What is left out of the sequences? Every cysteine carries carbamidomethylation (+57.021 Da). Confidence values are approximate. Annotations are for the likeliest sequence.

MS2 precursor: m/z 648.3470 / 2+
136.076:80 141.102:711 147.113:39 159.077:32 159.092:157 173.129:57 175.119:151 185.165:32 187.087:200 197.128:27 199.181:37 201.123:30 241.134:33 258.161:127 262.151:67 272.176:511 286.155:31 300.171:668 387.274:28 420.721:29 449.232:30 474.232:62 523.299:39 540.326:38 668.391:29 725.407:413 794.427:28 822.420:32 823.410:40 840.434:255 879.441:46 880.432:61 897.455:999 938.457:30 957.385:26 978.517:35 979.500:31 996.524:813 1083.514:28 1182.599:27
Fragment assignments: 175.119 y1, 387.274 y3, 540.326 y4, 840.434 y7, 420.721 y7^2, 897.455 y8, 449.232 y8^2, 996.524 y9, 1182.599 y10, 300.171 b2, 523.299 y4-NH3, 822.420 y7-H2O, 823.410 y7-NH3, 879.441 y8-H2O, 880.432 y8-NH3, 978.517 y9-H2O, 979.500 y9-NH3, 272.176 a2, 258.161 internal-WV-CO, 286.155 internal-WV, 159.092 imm(W)
Matches: {"LWVGNGEH[+15.9949]IVR": "90%"}
Modifications: oxidation on H8
Calculated mass: 1294.6782 Da
Precursor mass error: +0.9 ppm
Explained intensity: 68%
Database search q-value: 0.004
Source protein: Uncharacterized protein (A0A8R1WFA7)
Taxon: Bombyx mori
Neutral mass: 1294.679 Da

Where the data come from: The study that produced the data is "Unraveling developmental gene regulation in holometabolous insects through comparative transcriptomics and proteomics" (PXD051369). Organism of origin: Bombyx mori. Conditions of this sample: material: whole animal; time: egg, freshly laid (white); stage: egg. Digestion: trypsin. Fragmentation: HCD; instrument: Orbitrap Exploris 480.